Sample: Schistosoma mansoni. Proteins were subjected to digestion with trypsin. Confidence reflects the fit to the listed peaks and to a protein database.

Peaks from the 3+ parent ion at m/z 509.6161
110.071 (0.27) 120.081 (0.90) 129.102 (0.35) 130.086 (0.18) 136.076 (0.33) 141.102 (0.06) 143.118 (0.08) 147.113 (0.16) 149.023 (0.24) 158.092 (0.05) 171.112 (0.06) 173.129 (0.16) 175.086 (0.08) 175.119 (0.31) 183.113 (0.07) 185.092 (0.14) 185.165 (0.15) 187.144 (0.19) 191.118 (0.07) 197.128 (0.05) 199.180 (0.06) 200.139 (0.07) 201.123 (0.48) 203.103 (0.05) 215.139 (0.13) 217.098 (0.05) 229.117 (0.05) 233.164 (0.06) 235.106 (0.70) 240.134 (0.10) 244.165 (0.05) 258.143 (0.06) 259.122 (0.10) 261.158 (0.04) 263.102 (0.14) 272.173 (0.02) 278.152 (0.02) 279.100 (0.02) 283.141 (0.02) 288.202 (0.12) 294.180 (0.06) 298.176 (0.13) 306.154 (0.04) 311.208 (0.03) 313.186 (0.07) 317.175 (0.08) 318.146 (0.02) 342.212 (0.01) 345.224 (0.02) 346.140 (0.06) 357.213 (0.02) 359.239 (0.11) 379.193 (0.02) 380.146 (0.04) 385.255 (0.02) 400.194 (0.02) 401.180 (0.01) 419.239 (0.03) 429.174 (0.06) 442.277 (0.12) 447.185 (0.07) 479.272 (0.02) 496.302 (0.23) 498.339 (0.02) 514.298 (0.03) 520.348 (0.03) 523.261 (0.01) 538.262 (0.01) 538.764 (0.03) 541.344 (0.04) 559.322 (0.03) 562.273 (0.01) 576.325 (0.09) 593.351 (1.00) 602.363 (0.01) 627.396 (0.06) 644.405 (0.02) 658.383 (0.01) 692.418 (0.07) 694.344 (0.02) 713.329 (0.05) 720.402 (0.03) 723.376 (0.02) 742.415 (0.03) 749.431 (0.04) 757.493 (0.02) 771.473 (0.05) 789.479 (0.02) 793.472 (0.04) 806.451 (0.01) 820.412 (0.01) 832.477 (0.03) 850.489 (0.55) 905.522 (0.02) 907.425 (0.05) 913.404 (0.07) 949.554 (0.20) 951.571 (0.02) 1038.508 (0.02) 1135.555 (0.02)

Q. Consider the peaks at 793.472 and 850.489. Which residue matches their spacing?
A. The spacing of 57.017 matches glycine (G), whose residue mass is 57.021.

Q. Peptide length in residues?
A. 14 residues in total.

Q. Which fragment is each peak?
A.
175.119  y1
288.202  y2
359.239  y3
496.302  y4
593.351  y5
692.418  y6
793.472  y7
850.489  y8
949.554  y9
263.102  b2
158.092  y1-NH3
342.212  y3-NH3
479.272  y4-NH3
576.325  y5-NH3
832.477  y8-H2O
346.140  b3-H2O
447.185  b4-H2O
235.106  a2
173.129  TV-CO internal
183.113  TV-H2O internal
185.092  TT-H2O internal
187.144  TL-CO internal
197.128  VP internal
201.123  TV internal
203.103  TT internal
215.139  TL internal
240.134  VGT-H2O internal
258.143  VGT internal
298.176  TVP internal
306.154  PHA internal
357.213  VGTV internal
419.239  PHAI internal
110.071  Imm-H
120.081  Imm-F

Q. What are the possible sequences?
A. DFTTLVGTVPHAIR
How sure: very high

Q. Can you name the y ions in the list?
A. y1, y2, y3, y4, y5, y6, y7, y8 and y9.

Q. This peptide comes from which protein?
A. Putative flotillin-2 (A0A3Q0KEA0), residues 403 to 416.

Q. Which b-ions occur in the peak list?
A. b2.

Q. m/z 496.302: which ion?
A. m/z 496.302 corresponds to y4, i.e. the last 4 residues (HAIR), charge 1+.